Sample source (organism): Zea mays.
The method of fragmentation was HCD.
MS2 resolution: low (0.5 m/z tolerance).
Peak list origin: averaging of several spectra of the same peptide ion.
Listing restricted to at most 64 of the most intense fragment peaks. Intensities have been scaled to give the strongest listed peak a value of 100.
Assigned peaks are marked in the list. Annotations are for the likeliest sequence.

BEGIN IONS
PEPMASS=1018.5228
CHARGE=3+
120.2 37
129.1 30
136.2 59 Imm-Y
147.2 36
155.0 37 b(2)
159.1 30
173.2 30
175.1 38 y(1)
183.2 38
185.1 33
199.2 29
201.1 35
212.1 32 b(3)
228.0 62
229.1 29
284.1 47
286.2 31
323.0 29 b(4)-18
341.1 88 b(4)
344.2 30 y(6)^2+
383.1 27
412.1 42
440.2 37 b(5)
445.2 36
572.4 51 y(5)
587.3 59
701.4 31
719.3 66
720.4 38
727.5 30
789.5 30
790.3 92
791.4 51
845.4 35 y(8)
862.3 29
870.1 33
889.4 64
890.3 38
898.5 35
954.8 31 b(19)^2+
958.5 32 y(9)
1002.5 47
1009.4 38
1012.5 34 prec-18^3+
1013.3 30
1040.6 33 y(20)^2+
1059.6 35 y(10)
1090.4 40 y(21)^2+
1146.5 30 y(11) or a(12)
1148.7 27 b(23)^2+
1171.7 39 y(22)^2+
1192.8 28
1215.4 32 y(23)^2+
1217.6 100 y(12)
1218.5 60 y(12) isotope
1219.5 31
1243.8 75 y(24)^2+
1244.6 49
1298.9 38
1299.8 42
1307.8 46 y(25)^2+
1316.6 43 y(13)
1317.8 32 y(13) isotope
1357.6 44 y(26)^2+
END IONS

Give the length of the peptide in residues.
A total of 30 residues.

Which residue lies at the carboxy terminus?
Arginine, symbol R.

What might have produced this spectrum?
GPGEVQGSYVAEAIIEHVASTLSADANLVR 99%

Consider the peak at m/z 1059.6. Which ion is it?
The m/z 1059.6 peak is y(10), meaning the last 10 residues (TLSADANLVR), charge 1+.

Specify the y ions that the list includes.
y1, y5, y6, y8, y9, y10, y12, y13, y20, y21, y22, y23, y24, y25 and y26.

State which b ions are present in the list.
b2, b3, b4, b5, b19 and b23.